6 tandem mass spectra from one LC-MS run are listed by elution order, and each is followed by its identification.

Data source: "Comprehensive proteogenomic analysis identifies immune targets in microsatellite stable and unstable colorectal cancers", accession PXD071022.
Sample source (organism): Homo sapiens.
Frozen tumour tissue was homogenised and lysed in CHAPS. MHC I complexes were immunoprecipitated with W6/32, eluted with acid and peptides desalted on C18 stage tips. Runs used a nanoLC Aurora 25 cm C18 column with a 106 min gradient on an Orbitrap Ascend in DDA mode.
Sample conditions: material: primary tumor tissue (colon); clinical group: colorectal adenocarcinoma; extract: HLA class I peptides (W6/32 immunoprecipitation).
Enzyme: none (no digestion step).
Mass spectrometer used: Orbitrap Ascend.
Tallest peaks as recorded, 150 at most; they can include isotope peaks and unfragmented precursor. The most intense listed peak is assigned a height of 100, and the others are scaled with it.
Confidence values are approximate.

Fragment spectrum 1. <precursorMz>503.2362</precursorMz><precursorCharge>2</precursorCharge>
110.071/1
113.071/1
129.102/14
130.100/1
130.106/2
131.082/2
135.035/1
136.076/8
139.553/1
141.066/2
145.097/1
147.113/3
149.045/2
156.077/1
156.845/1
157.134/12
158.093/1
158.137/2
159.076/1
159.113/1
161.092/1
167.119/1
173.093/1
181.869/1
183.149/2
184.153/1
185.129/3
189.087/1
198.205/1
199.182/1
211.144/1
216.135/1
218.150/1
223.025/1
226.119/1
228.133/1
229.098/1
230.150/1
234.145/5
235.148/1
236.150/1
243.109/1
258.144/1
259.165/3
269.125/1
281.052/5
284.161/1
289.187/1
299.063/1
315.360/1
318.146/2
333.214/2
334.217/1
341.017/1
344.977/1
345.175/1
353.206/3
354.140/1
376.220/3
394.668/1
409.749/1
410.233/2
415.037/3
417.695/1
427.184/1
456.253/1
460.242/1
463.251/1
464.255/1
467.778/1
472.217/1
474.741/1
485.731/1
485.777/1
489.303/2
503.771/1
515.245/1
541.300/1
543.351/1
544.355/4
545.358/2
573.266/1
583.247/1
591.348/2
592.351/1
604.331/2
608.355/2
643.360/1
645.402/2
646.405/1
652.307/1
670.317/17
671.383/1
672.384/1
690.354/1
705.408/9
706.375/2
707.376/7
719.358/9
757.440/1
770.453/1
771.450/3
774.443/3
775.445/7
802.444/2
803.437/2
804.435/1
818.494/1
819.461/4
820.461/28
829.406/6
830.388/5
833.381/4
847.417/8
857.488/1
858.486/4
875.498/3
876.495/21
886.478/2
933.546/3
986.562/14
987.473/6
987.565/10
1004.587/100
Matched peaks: 110.07 -> imm H; 136.08 -> imm Y; 145.10 -> a2; 156.08 -> y1; 173.09 -> b2; 243.11 -> y2; 318.15 -> b3-H2O; 354.14 -> y3-NH3; 472.22 -> y4; 573.27 -> y5; 652.31 -> y6-H2O; 670.32 -> y6; 833.38 -> y7
Assignment: ATYPTTQSH
How sure: highly likely
PTMs: none
Source protein: Rho guanine nucleotide exchange factor 28 (ARHGEF28, Q8N1W1)
Residues the ladder does not order: A1-T2, T6-Q7
Probable co-eluting peptide: GTQDDISAAK (2+, m/z 503.25): 147.11 -> y1; 159.08 -> b2; 218.15 -> y2; 289.19 -> y3; 376.22 -> y4; 489.30 -> y5; 604.33 -> y6; 719.36 -> y7; 847.42 -> y8

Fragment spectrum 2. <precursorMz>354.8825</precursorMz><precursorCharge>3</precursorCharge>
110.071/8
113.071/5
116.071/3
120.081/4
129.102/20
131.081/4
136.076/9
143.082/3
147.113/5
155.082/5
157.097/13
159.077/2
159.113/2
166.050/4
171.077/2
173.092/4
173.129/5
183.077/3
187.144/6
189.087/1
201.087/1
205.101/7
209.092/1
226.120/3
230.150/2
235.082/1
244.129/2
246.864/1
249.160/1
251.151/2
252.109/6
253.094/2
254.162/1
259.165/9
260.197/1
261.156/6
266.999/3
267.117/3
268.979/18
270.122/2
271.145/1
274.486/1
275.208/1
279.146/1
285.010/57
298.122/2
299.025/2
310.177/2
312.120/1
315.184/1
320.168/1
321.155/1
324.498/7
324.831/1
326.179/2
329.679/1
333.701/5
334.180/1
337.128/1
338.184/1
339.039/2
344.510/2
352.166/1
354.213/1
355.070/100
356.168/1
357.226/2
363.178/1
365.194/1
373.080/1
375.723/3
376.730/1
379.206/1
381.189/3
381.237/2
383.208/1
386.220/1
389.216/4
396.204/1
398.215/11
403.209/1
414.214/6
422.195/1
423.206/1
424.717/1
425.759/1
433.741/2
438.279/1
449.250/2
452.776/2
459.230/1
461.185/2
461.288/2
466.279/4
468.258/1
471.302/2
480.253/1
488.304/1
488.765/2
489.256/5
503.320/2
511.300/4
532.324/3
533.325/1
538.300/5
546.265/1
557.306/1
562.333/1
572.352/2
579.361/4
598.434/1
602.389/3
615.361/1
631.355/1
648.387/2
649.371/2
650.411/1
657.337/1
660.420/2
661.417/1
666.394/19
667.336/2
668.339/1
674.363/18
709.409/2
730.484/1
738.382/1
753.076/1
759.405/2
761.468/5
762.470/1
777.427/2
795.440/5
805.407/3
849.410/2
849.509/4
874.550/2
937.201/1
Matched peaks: 129.10 -> y1-H2O; 147.11 -> y1; 171.08 -> b2-H2O; 189.09 -> b2; 275.21 -> y2; 381.24 -> y6²⁺; 461.29 -> y3; 488.30 -> y8²⁺; 532.32 -> y4; 533.33 -> y4 M+1; 660.42 -> y5; 761.47 -> y6; 762.47 -> y6 M+1; 874.55 -> y7
Assignment: STITKAWKK
How sure: highly likely
PTMs: none
Source protein: Tigger transposable element-derived protein 2 (TIGD2, Q4W5G0)
Residues the ladder does not order: none
Probable co-eluting peptide: GTTMYIHNK (3+, m/z 355.51): 159.08 -> b2; 261.16 -> y2; 398.22 -> y3; 511.30 -> y4; 674.36 -> y5; 805.41 -> y6

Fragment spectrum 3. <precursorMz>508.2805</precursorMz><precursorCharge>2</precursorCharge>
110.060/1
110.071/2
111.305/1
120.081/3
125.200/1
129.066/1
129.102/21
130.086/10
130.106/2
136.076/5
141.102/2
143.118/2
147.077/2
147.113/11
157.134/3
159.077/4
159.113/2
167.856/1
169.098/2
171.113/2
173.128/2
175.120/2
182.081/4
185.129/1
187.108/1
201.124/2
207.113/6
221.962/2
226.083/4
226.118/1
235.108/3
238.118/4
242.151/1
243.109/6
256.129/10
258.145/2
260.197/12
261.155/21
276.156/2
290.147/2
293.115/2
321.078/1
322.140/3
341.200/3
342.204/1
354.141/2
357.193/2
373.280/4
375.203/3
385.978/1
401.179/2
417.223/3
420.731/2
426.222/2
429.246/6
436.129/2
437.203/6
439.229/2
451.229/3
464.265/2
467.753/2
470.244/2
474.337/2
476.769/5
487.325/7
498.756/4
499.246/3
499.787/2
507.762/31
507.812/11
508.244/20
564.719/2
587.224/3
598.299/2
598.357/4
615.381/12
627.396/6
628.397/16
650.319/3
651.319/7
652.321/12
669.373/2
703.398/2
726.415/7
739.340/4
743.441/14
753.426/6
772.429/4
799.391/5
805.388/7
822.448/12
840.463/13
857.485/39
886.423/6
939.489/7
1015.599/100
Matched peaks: 129.10 -> y1-H2O; 130.09 -> y1-NH3; 130.11 -> y1-H2O M+1; 147.11 -> y1; 159.08 -> b2; 260.20 -> y2; 373.28 -> y3; 401.18 -> b4; 420.73 -> y7-NH3²⁺; 429.25 -> y7²⁺; 487.33 -> y4; 598.36 -> y5-NH3; 615.38 -> y5; 726.42 -> y6-NH3; 739.34 -> b7-NH3; 743.44 -> y6; 840.46 -> y7-NH3; 857.49 -> y7
Assignment: SANQQNILK
How sure: almost certain
PTMs: none
Source protein: Transmembrane protein 33 (TMEM33, P57088)
Residues the ladder does not order: S1-A2

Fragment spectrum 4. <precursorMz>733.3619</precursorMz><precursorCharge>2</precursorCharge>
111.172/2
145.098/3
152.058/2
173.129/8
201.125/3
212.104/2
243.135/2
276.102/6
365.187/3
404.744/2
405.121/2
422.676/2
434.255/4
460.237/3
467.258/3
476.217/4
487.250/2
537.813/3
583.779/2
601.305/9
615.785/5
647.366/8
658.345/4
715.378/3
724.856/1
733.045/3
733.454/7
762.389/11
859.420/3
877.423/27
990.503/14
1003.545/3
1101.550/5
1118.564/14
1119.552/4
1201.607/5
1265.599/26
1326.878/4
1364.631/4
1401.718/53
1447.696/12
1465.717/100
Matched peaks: 173.13 -> a2; 201.13 -> b2; 434.26 -> y3; 476.22 -> b4; 647.37 -> y5; 762.39 -> y6; 877.42 -> y7; 990.50 -> y8; 1118.56 -> y9; 1201.61 -> y10-CH4SO; 1265.60 -> y10; 1465.72 -> precursor
Assignment: SLM[Oxidation]QIDDNVMRK
How sure: almost certain
PTMs: oxidation on M3
Source protein: Monoacylglycerol lipase ABHD2 (ABHD2, P08910)
Residues the ladder does not order: S1-L2, N8-V9, M10-K12

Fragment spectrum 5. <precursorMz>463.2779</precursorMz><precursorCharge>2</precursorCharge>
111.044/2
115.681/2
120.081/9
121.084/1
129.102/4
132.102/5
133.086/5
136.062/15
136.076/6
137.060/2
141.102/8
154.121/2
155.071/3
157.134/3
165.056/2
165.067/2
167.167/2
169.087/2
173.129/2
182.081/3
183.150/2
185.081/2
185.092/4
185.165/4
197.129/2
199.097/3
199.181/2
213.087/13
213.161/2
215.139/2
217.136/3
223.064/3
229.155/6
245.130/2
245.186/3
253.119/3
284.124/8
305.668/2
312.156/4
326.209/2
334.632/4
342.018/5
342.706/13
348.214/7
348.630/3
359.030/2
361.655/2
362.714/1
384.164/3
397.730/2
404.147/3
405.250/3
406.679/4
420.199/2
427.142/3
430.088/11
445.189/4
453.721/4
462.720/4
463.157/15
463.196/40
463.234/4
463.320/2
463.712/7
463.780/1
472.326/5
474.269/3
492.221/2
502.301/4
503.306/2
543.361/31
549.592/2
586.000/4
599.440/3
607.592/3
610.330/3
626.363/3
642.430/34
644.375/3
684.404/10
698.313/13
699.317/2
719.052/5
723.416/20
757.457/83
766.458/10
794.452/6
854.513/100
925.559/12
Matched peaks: 132.10 -> y1; 141.10 -> a2; 185.09 -> int PD-CO; 213.09 -> int PD; 245.19 -> y2; 284.12 -> b3; 305.67 -> b6²⁺; 312.16 -> int PDV; 397.73 -> b8²⁺; 472.33 -> y4; 543.36 -> y5; 610.33 -> b6; 642.43 -> y6; 757.46 -> y7; 766.46 -> a8; 794.45 -> b8; 854.51 -> y8
Assignment: APDVARALL
How sure: almost certain
PTMs: none
Source protein: Agrin (AGRN, O00468)
Residues the ladder does not order: none

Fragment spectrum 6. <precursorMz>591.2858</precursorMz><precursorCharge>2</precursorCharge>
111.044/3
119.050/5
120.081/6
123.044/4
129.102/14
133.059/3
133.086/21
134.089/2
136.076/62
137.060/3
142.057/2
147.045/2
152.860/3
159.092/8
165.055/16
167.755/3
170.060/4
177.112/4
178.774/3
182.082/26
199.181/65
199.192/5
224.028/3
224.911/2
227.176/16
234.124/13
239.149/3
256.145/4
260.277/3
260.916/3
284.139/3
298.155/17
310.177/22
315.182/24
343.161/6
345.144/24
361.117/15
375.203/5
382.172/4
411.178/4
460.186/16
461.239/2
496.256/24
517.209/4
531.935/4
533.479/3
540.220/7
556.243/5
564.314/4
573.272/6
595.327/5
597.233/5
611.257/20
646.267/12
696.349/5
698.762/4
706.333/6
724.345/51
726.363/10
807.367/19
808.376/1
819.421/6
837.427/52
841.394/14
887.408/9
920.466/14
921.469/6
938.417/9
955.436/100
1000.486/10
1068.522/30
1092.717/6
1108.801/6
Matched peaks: 136.08 -> imm Y; 159.09 -> imm W; 182.08 -> y1; 345.14 -> y2; 411.18 -> b3; 540.22 -> b4; 611.26 -> b5; 696.35 -> a6; 706.33 -> b6-H2O; 724.35 -> b6; 819.42 -> b7-H2O; 837.43 -> b7; 1000.49 -> b8
Assignment: SWHEALLYY
How sure: almost certain
PTMs: none
Source protein: Protein sel-1 homolog 3 (SEL1L3, Q68CR1)
Residues the ladder does not order: S1-H3
Probable co-eluting peptide: ILNDMVWKY (2+, m/z 591.31): 227.18 -> b2; 310.18 -> y2; 496.26 -> y3; 595.33 -> y4; 726.36 -> y5; 841.39 -> y6; 955.44 -> y7; 1068.52 -> y8